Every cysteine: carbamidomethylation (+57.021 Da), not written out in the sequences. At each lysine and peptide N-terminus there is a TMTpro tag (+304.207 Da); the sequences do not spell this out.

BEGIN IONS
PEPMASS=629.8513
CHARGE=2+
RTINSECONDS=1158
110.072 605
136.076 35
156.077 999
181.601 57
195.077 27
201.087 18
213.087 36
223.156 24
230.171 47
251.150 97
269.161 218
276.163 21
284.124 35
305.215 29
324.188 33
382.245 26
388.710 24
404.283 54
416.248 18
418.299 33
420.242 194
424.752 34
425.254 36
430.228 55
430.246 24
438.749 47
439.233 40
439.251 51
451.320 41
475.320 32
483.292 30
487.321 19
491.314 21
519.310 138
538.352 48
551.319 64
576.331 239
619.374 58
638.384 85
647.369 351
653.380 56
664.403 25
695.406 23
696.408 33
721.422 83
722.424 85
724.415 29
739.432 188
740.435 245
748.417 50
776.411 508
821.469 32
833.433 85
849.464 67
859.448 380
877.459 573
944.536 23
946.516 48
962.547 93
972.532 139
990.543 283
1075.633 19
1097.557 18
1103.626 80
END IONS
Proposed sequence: DVGAETLLH
Assignment confidence: 0.99
PTMs: only the fixed ones; Precursor error: -0.7 ppm; Source protein: Cytosolic non-specific dipeptidase (Cndp2, Q9D1A2); Position in protein: 290-298; Neutral mass: 1257.688 Da; Peptide ends: one end was not made by the enzyme
Matched peaks: 156.077 is y1 +H, 269.161 is y2 +L, 382.245 is y3 +L, 483.292 is y4 +T, 420.242 is b1 +D, 519.310 is b2 +V, 576.331 is b3 +G, 647.369 is b4 +A, 776.411 is b5 +E, 877.459 is b6 +T, 990.543 is b7 +L, 1103.626 is b8 +L, 251.150 is y2-H2O, 859.448 is b6-H2O, 972.532 is b7-H2O, 491.314 is a2, 619.374 is a4, 748.417 is a5, 849.464 is a6, 962.547 is a7, 1075.633 is a8, 201.087 is int. AE, 110.072 is immonium H, 305.215 is whole tag

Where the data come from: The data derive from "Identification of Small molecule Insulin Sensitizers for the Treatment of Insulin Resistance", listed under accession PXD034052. The biological source of the sample is Mus musculus. The sample: multiplex: pooled TMTpro-16plex channels of mixed experimental conditions. The peptides come from proteins digested with trypsin. The instrument was Orbitrap Eclipse, and the fragmentation method was HCD.